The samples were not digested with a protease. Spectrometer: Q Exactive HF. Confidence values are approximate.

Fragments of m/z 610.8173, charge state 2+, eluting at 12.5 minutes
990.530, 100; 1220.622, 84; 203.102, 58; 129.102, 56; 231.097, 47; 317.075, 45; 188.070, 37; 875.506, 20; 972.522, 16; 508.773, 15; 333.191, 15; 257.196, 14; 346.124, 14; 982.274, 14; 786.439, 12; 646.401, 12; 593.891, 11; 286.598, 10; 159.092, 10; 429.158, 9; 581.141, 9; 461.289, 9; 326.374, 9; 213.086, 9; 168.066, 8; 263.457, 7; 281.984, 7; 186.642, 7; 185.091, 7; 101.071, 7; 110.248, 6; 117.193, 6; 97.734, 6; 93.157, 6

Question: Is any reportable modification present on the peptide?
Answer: No modification to report.

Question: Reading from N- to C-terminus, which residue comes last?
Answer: The residue is tryptophan (W).

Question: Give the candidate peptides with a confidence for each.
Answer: TEDTQGKKKW [very high]

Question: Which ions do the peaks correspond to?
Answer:
y2	333.191
y3	461.289
y5	646.401
y7	875.506
y8	990.530
b2	231.097
b3	346.124
b9++	508.773
y8-H2O	972.522
b2-H2O	213.086
b4-H2O	429.158
a2	203.102
prec	1220.622
internal KK	257.196
imm Q	101.071
imm W	159.092

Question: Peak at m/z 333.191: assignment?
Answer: The peak at m/z 333.191 belongs to y2, i.e. the last 2 residues (KW), charge 1+.

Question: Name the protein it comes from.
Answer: Kinase D-interacting substrate of 220 kDa (KIDINS220, Q9ULH0), residues 642 to 651.

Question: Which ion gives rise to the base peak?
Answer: Peak m/z 990.530 -> y8: the last 8 residues (DTQGKKKW), charge 1+.

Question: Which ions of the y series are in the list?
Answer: y2, y3, y5, y7 and y8.